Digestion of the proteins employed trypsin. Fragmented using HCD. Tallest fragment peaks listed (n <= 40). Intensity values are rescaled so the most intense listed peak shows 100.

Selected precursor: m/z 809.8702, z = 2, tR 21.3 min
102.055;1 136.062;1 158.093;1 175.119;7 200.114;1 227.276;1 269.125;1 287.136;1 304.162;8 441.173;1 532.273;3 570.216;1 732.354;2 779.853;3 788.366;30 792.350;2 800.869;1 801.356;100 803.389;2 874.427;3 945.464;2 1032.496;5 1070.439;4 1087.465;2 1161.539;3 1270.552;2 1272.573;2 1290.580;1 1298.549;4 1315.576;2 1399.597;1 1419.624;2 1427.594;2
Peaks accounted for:
y1+ 175.12
y2+ 304.16
y4+ 532.27
y6+ 732.35
y7+ 803.39
y8+ 874.43
y9+ 945.46
y10+ 1032.50
y11+ 1161.54
y12+ 1290.58
y13+ 1419.62
b1+ 200.11
b10+ 1087.47
b12+ 1315.58
y1-NH3+ 158.09
y2-NH3+ 287.14
y12-H2O+ 1272.57
b3-NH3+ 441.17
b4-NH3+ 570.22
b10-NH3+ 1070.44
b12-NH3+ 1298.55
b13-NH3+ 1427.59
precursor-H2O++ 800.87
precursor-NH3++ 801.36
immonium E 102.06
Hits:
  (carb)-REEESAAAAEVEER: highly likely
Chemical formula: C63H103N21O29; Monoisotopic mass: 1617.7231 Da; Error: +1.7 ppm; Explained intensity: 80%